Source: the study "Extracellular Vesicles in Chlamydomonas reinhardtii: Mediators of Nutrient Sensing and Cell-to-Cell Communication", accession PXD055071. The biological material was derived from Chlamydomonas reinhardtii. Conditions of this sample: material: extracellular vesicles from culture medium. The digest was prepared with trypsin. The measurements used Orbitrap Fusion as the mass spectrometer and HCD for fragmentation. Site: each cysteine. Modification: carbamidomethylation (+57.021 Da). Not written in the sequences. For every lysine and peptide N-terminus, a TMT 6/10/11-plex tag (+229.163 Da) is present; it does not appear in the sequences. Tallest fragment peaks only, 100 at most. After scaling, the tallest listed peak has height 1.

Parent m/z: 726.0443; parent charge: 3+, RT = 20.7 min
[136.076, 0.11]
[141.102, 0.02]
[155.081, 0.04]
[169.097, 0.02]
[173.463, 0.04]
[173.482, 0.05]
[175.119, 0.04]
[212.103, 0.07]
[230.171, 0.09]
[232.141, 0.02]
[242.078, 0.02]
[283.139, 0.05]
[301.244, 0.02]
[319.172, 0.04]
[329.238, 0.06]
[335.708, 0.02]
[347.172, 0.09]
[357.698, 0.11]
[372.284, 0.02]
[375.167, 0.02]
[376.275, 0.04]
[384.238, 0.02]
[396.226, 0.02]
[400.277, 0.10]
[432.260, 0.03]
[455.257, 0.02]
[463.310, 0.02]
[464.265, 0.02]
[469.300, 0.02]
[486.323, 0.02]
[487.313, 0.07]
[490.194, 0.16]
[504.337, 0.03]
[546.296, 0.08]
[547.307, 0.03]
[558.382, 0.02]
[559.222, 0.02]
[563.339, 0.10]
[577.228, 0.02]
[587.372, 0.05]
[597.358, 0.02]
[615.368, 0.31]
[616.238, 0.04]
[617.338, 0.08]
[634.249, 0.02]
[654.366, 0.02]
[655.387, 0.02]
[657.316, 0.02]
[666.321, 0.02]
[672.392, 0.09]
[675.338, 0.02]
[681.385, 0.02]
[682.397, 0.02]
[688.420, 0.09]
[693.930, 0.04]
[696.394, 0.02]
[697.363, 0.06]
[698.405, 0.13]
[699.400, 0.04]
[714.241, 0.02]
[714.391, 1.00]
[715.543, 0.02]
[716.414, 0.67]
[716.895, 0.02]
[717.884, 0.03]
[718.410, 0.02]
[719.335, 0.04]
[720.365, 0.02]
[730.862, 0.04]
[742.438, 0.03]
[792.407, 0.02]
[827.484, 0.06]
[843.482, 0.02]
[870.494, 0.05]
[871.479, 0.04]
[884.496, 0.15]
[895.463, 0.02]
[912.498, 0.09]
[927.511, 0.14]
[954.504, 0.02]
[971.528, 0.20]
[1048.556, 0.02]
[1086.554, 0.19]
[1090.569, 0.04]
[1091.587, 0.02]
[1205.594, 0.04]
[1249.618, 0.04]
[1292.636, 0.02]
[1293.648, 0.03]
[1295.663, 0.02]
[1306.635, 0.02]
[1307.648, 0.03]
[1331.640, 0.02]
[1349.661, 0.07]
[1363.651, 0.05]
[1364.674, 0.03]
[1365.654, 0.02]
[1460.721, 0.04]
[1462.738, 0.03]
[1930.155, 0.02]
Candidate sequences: {"VASQTPGGYDSGLPANLSGR": "confident"}
Matched intensity: 78% | Stretches of unproven order: none
Explained peaks: imm. Y at 136.08, int(PA-CO) at 141.10, int(PG) at 155.08, int(PA) at 169.10, y1 at 175.12, int(PGG) at 212.10, cleaved tag at 230.17, y2 at 232.14, int(PAN) at 283.14, a1 at 301.24, y3 at 319.17, b1 at 329.24, y7^2 at 357.70, a2 at 372.28, int(PGGY) at 375.17, int(LPAN) at 396.23, b2 at 400.28, y4 at 432.26, b3-H2O at 469.30, b3 at 487.31, int(PGGYD) at 490.19, y5 at 546.30, int(PGGYDS) at 577.23, a4 at 587.37, b4-H2O at 597.36, b4 at 615.37, y6 at 617.34, a5 at 688.42, y7-NH3 at 697.36, b5-H2O at 698.41, y7 at 714.39, b5 at 716.41, parent-NH3^3 at 720.37, y15^2 at 730.86, y8 at 827.48, b7 at 870.49, y9 at 884.50, b8 at 927.51, y10-NH3 at 954.50, y10 at 971.53, y11 at 1086.55, b9 at 1090.57, b10 at 1205.59, y12 at 1249.62, b11 at 1292.64, y13 at 1306.64, y13 iso1 at 1307.65, b12-H2O at 1331.64, b12 at 1349.66, y14 at 1363.65, y15 at 1460.72, b13 at 1462.74